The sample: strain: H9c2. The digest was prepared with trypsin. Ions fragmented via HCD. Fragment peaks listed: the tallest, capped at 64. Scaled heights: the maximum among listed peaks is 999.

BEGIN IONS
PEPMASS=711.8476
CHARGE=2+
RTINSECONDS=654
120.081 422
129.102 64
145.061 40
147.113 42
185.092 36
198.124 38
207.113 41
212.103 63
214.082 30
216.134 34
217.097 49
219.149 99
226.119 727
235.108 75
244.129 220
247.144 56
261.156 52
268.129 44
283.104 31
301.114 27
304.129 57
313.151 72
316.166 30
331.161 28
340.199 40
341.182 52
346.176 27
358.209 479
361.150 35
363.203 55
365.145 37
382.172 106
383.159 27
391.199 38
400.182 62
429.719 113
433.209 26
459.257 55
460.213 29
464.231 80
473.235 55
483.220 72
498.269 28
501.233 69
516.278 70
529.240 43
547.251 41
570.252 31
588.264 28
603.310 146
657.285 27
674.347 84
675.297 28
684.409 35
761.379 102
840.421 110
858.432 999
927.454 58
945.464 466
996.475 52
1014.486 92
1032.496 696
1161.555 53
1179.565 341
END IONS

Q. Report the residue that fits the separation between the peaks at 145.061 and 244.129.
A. It works out to 99.068, which fits valine (V) (residue mass 99.068).

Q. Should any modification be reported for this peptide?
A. No, none.

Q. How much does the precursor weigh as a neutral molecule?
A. It is 1421.681 Da, since (m/z − 1.00728) × 2 gives that value.

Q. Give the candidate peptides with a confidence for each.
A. GSVFSSPSASGTPNK
Match confidence: almost certain, 99%

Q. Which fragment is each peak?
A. 120.081 [immonium F]; 129.102 [y1-H2O]; 145.061 [b2]; 147.113 [y1]; 185.092 [SP internal]; 207.113 [FS-CO internal]; 212.103 [PN internal]; 216.134 [a3]; 217.097 [FS-H2O internal]; 219.149 [VF-CO internal]; 226.119 [b3-H2O]; 235.108 [FS internal]; 244.129 [b3]; 247.144 [VF internal]; 261.156 [y2]; 313.151 [TPN internal]; 340.199 [y3-H2O]; 341.182 [y3-NH3]; 358.209 [y3]; 363.203 [a4]; 391.199 [b4]; 400.182 [PSASG internal]; 429.719 [y9^2]; 459.257 [y4]; 464.231 [y10-H2O^2]; 473.235 [y10^2]; 498.269 [y5-H2O]; 501.233 [PSASGT internal]; 516.278 [y5]; 547.251 [b6-H2O]; 603.310 [y6]; 674.347 [y7]; 761.379 [y8]; 840.421 [y9-H2O]; 858.432 [y9]; 927.454 [y10-H2O]; 945.464 [y10]; 1014.486 [y11-H2O]; 1032.496 [y11]; 1161.555 [y12-H2O]; 1179.565 [y12]

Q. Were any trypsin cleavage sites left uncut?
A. No missed cleavages.

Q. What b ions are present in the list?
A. b2, b3 and b4.